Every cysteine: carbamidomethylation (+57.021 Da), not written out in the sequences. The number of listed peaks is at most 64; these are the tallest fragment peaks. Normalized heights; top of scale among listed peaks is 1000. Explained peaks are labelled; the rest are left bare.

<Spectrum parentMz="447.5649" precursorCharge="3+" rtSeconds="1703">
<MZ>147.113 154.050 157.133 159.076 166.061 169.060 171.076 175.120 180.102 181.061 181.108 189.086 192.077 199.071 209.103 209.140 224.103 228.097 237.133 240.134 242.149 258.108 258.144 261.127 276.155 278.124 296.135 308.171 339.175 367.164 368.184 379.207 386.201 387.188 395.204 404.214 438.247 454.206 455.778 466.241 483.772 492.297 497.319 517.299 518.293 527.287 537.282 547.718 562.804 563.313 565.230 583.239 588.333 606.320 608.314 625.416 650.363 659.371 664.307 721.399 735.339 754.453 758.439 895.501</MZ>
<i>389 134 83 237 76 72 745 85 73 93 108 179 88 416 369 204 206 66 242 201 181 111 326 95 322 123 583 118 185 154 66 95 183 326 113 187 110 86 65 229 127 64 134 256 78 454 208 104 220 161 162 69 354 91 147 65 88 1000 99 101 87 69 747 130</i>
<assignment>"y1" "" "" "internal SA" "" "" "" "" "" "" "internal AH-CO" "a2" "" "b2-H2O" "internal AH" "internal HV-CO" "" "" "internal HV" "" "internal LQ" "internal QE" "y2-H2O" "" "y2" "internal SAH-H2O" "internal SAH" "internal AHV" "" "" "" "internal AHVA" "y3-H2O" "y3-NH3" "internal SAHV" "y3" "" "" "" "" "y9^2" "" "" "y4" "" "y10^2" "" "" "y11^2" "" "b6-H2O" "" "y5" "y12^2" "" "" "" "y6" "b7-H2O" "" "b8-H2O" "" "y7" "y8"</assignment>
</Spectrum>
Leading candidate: ESASAHVAALQEK
ID confidence: 99%
Calculated monoisotopic mass: 1339.6732 Da
Matched intensity: 67%
Organism: Cupriavidus metallidurans
Measured neutral mass: 1339.673 Da
Stretches of unproven order: none

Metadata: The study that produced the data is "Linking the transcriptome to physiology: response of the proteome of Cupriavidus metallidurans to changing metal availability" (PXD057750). Sample source (organism): Cupriavidus metallidurans CH34. Sample details: medium: Tris-buffered mineral salt medium with sodium gluconate. The digesting enzyme was trypsin. For these measurements the instrument was Orbitrap Exploris 480 and fragmentation was done by HCD.